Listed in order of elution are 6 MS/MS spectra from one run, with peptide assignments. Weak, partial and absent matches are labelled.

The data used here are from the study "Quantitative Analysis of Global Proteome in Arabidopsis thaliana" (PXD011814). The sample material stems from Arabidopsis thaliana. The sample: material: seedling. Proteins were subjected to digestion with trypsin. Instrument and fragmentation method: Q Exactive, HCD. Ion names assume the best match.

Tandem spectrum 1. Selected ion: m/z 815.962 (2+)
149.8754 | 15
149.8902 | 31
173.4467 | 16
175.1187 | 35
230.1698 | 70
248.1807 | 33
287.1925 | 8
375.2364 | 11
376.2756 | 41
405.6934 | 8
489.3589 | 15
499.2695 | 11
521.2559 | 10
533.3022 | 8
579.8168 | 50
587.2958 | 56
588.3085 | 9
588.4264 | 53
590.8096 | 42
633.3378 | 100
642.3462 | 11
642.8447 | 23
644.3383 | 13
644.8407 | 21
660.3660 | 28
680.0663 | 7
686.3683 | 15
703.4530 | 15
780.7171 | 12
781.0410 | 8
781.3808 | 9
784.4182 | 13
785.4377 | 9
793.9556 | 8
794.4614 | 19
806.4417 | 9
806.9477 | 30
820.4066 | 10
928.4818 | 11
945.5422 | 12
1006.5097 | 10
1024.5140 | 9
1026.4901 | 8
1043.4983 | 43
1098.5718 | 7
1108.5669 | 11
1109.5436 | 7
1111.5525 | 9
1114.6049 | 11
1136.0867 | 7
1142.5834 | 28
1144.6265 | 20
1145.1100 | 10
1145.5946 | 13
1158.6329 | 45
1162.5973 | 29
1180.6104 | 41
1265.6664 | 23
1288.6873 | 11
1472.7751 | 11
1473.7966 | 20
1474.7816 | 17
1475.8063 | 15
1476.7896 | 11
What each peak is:
230.1698  cleaved tag
287.1925  b1
376.2756  y1
489.3589  y2
587.2958  b4
588.4264  y3
686.3683  b5
703.4530  y4
806.9477  precursor-H2O++
928.4818  b7
945.5422  y6
1043.4983  b8
1142.5834  b9
Best candidate: [TMT6plex]-GNADVQNN[Deamidated]VLK[TMT6plex]
Est. probability: 99%
Also possible: none found

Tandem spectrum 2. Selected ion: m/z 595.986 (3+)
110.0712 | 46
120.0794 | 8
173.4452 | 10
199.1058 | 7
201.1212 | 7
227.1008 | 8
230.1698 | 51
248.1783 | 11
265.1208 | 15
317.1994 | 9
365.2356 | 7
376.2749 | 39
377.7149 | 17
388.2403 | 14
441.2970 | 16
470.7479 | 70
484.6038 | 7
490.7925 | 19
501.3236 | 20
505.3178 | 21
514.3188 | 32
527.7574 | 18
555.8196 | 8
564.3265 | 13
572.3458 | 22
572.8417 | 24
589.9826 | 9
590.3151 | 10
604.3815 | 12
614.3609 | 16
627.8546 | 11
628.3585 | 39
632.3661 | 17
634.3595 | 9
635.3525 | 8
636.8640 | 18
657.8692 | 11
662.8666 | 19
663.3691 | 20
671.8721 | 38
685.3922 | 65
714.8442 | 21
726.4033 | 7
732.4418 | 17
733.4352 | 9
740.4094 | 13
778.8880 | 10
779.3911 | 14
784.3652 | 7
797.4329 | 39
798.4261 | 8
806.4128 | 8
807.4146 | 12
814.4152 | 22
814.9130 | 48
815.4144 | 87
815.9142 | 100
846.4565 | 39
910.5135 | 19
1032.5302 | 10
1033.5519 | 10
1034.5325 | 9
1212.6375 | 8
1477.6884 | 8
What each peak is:
230.1698  cleaved tag
317.1994  b1
376.2749  y1
388.2403  b2
470.7479  y6++
501.3236  b3
505.3178  y2
589.9826  precursor-H2O+++
590.3151  precursor-NH3+++
604.3815  y3
614.3609  b4-H2O
632.3661  b4
732.4418  y4
846.4565  b6
Best candidate: [TMT6plex]-SALMVDADQVEK[TMT6plex] plus a sodium ion in place of a proton (+21.982 Da), site not determined
Est. probability: 90%
Also possible: none found

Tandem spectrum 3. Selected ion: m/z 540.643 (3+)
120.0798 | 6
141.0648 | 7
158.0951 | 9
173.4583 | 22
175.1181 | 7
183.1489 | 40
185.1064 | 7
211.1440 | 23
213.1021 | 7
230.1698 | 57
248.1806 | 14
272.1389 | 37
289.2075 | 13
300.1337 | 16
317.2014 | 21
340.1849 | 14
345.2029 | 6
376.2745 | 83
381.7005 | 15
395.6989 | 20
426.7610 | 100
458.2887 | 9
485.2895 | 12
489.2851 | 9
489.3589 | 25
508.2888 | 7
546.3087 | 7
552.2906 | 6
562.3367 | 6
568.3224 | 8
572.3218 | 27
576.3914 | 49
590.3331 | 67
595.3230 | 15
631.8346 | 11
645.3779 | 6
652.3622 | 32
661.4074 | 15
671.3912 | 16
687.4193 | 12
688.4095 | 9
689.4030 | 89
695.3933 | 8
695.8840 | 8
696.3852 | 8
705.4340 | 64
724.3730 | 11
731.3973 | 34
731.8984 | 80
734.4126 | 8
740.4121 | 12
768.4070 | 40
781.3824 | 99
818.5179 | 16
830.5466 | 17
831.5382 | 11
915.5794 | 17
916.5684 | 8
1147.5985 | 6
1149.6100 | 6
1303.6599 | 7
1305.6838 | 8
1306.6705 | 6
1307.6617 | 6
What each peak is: none made
Best candidate: unidentified

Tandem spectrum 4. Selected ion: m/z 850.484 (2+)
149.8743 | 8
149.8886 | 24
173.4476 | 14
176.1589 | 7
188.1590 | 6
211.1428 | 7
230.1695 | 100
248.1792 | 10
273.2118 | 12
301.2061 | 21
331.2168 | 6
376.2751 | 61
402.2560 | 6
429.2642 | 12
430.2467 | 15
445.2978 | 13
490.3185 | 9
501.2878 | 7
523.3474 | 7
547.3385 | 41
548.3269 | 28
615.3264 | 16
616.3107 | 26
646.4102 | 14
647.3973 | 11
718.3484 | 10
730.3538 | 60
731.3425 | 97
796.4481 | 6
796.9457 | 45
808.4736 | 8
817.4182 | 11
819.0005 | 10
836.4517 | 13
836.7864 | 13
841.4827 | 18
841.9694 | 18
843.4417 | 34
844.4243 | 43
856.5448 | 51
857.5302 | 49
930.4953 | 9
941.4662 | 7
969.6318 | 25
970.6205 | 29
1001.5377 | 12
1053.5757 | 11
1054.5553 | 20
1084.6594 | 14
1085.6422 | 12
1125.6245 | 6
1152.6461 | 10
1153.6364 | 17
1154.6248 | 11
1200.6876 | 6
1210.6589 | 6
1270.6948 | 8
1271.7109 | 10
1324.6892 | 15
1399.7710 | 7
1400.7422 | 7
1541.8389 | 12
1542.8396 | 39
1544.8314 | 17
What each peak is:
211.1428  internal-LP
230.1695  cleaved tag
273.2118  a1
301.2061  b1
376.2751  y1
402.2560  a2
430.2467  b2
490.3185  y2
501.2878  b3
547.3385  y3
616.3107  b4
646.4102  y4
731.3425  b5
841.4827  precursor-H2O++
841.9694  precursor-NH3++
844.4243  b6
856.5448  y6
941.4662  b7
969.6318  y7
1054.5553  b8
1084.6594  y8
1153.6364  b9
1210.6589  b10
1324.6892  b11
1399.7710  y11
Best candidate: [TMT6plex]-AQ[Deamidated]ADDLPLVGNK[TMT6plex]
Est. probability: 90%
Also possible: none found

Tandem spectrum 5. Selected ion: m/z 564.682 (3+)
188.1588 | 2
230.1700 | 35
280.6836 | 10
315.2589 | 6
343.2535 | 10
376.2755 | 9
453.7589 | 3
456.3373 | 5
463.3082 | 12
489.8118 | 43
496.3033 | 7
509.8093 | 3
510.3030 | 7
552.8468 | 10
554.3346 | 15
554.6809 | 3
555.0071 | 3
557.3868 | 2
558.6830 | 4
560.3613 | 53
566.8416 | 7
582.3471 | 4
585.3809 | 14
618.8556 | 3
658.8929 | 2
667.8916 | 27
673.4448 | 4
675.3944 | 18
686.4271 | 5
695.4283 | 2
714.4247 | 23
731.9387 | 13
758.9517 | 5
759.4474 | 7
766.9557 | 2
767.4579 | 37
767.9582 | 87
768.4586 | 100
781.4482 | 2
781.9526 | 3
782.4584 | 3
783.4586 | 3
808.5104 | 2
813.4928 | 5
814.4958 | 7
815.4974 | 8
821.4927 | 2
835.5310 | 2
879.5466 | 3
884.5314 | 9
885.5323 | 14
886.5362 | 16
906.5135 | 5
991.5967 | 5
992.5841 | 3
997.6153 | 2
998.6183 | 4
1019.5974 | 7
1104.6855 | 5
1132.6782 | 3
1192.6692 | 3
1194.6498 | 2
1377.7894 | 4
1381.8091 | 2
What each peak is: none made
Best candidate: no peptide assigned

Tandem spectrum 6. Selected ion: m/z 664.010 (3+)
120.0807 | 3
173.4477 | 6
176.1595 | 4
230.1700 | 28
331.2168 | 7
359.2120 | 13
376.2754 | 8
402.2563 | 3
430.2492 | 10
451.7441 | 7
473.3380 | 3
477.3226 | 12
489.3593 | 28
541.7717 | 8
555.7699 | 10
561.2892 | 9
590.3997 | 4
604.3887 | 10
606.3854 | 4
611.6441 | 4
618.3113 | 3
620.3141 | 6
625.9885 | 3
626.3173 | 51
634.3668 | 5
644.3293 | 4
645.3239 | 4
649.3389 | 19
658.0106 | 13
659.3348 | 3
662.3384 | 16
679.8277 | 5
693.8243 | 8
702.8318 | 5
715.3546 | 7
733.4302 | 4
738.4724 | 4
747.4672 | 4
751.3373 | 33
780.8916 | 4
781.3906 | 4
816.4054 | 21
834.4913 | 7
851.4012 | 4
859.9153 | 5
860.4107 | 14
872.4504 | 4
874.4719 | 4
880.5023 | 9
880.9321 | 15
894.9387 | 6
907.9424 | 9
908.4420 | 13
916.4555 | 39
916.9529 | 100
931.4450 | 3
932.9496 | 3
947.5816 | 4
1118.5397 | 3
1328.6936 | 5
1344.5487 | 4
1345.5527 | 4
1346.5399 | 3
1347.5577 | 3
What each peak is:
120.0807  Imm-F
230.1700  cleaved tag
331.2168  a1
359.2120  b1
402.2563  a2
430.2492  b2
489.3593  y2
561.2892  b3
604.3887  y3
644.3293  b4-H2O
658.0106  precursor-H2O+++
662.3384  b4
733.4302  y4
780.8916  y11++
781.3906  y11++ 13C
816.4054  y12++
880.5023  y5
1118.5397  y7
1328.6936  y9
Best candidate: [TMT6plex]-EAMTPLSEFEDK[TMT6plex]L and a sodium ion in place of a proton (+21.982 Da), position not fixed by the fragments
Est. probability: 90%
Also possible: none found